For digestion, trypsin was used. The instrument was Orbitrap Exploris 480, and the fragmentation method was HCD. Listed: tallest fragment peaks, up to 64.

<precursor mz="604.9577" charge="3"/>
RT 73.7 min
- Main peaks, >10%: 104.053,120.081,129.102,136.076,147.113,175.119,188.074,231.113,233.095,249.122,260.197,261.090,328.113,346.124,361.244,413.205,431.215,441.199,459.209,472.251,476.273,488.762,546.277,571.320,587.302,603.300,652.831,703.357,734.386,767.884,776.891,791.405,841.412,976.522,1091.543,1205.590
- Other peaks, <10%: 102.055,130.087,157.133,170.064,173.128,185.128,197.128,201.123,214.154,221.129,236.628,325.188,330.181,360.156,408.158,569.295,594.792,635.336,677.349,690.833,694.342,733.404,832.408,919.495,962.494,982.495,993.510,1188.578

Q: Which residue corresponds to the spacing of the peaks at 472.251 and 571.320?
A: Peak-to-peak difference 99.069; matches valine (V), residue mass 99.068.

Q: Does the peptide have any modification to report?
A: Yes, list deamidation on N7.

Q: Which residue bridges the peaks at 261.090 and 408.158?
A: Observed difference: 147.068. Matching residue: phenylalanine (F). Residue mass: 147.068.

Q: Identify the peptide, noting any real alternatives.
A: MEFTVNN[Deamidated]GKGYVPAER
Match probability: 99%

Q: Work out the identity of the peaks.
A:
102.055	imm E
104.053	imm M
120.081	imm F
136.076	imm Y
173.128	int(TV-CO)
175.119	y1
197.128	int(VP)
201.123	int(TV)
221.129	int(FT-CO)
231.113	int(FT-H2O)
233.095	a2
236.628	y4^2
249.122	int(FT)
261.090	b2
408.158	b3
472.251	y4
488.762	y9^2
546.277	y10^2
571.320	y5
594.792	y11-NH3^2
603.300	y11^2
652.831	y12^2
703.357	y13^2
734.386	y6
767.884	y14-H2O^2
776.891	y14^2
791.405	y7
832.408	y15-H2O^2
841.412	y15^2
919.495	y8
976.522	y9
1091.543	y10
1205.590	y11

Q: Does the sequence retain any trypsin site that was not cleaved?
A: Yes; the enzyme missed 1, after K9.

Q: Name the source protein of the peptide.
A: DNA-directed RNA polymerase subunit alpha (rpoA, Q1MIB7, Rhizobium johnstonii), residues 142 to 157 (shared; other genes: 1).

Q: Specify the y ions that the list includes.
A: y1, y4, y5, y6, y7, y8, y9, y10, y11, y12, y13, y14 and y15.

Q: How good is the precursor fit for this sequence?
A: Calculated m/z: 604.9577; error: 0.0 ppm.